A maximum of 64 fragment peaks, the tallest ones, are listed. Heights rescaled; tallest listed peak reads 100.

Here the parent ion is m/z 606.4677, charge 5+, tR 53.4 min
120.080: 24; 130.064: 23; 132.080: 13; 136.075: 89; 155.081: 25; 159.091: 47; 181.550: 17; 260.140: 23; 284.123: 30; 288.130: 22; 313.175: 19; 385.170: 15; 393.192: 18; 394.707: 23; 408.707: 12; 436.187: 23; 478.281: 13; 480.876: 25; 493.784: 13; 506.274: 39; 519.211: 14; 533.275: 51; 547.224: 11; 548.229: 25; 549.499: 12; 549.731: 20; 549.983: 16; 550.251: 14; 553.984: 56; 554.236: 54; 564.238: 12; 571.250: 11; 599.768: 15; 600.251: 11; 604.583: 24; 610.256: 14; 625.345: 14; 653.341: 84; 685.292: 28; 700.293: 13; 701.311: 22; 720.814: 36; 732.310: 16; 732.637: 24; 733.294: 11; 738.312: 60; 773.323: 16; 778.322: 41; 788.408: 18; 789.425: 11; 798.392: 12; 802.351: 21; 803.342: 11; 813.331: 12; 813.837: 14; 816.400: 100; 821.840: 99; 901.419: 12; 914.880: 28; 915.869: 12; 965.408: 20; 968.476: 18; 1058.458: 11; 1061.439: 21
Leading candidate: SPAHLFYPGETWSDAGNHC(+57.02)VTHQC(+57.02)EK (confidence 0.99)
PTMs: carbamidomethylation on C19 and carbamidomethylation on C24
Precursor error: -0.2 ppm
Intensity explained: 66%
Order not shown by the fragments: S1-H4, P8-E10, G16-N17, C24-K26
Peak annotations:
120.080: 24 = immonium F; 130.064: 23 = n/a; 132.080: 13 = n/a; 136.075: 89 = immonium Y; 155.081: 25 = int. PG; 159.091: 47 = immonium W; 181.550: 17 = n/a; 260.140: 23 = n/a; 284.123: 30 = int. PGE; 288.130: 22 = n/a; 313.175: 19 = n/a; 385.170: 15 = int. PGET; 393.192: 18 = b4; 394.707: 23 = n/a; 408.707: 12 = b7 2+; 436.187: 23 = y3; 478.281: 13 = a5; 480.876: 25 = y12 3+; 493.784: 13 = n/a; 506.274: 39 = b5; 519.211: 14 = y13 3+; 533.275: 51 = n/a; 547.224: 11 = y4-NH3; 548.229: 25 = y14 3+; 549.499: 12 = n/a; 549.731: 20 = n/a; 549.983: 16 = n/a; 550.251: 14 = n/a; 553.984: 56 = n/a; 554.236: 54 = n/a; 564.238: 12 = y4; 571.250: 11 = int. PGETW; 599.768: 15 = y9 2+; 600.251: 11 = n/a; 604.583: 24 = n/a; 610.256: 14 = y15 3+; 625.345: 14 = a6; 653.341: 84 = b6; 685.292: 28 = y11 2+; 700.293: 13 = n/a; 701.311: 22 = y5; 720.814: 36 = y12 2+; 732.310: 16 = n/a; 732.637: 24 = n/a; 733.294: 11 = n/a; 738.312: 60 = y19 3+; 773.323: 16 = n/a; 778.322: 41 = y13 2+; 788.408: 18 = a7; 789.425: 11 = n/a; 798.392: 12 = b7-H2O; 802.351: 21 = y6; 803.342: 11 = n/a; 813.331: 12 = y14-NH3 2+; 813.837: 14 = y14-NH3 2+ isotope; 816.400: 100 = b7; 821.840: 99 = y14 2+; 901.419: 12 = y7; 914.880: 28 = y15 2+; 915.869: 12 = n/a; 965.408: 20 = y16 2+; 968.476: 18 = n/a; 1058.458: 11 = n/a; 1061.439: 21 = y8

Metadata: In terms of species, the sample is from Homo sapiens. The digestion used trypsin. Fragment spectra were generated by HCD and measured on Orbitrap Eclipse.